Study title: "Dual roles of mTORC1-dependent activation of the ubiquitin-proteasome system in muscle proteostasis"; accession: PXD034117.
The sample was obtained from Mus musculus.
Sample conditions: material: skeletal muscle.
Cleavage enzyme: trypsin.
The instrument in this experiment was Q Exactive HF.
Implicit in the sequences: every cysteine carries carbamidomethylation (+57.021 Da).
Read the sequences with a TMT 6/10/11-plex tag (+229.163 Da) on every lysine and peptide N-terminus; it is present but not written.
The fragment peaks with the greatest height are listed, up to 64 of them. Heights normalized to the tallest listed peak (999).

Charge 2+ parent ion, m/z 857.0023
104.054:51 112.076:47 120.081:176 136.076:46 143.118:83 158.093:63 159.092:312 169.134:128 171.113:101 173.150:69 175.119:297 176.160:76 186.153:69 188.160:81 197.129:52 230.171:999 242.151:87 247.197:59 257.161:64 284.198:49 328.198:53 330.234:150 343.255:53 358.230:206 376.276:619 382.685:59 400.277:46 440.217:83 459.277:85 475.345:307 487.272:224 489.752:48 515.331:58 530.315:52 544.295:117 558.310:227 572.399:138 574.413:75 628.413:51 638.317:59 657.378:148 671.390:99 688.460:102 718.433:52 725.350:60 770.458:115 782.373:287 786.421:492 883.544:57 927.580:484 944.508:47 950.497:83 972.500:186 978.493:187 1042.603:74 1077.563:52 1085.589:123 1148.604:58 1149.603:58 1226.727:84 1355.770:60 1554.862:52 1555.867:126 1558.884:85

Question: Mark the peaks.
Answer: y1 +R = 175.119 | y5 = 515.331 | y6 +L = 628.413 | y8 +WL = 927.580 | y9 +D = 1042.603 | y11 +AI = 1226.727 | y12 +E = 1355.770 | b1 +Q = 358.230 | b2 +E = 487.272 | b3 +A = 558.310 | b4 +I = 671.390 | b5 +D = 786.421 | b6 +W = 972.500 | b7 +L = 1085.589 | y1-NH3 = 158.093 | y2-NH3 = 257.161 | y3-NH3 = 328.198 | a1 = 330.234 | a2 = 459.277 | a3 = 530.315 | a6 = 944.508 | internal-GLA = 242.151 | internal-LLG = 284.198 | immonium W = 159.092 | tag ion = 230.171

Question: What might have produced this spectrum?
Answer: QEAIDWLLGLAVR
ID confidence: 99%

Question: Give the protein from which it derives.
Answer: RNA transcription, translation and transport factor protein (RTRAF, Q9CQE8), residues 77 to 89.

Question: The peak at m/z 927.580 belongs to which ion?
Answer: The identity of the m/z 927.580 peak is y8: the last 8 residues (WLLGLAVR), charge 1+.

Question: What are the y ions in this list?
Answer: y1, y5, y6, y8, y9, y11 and y12.

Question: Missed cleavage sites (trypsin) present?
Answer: None.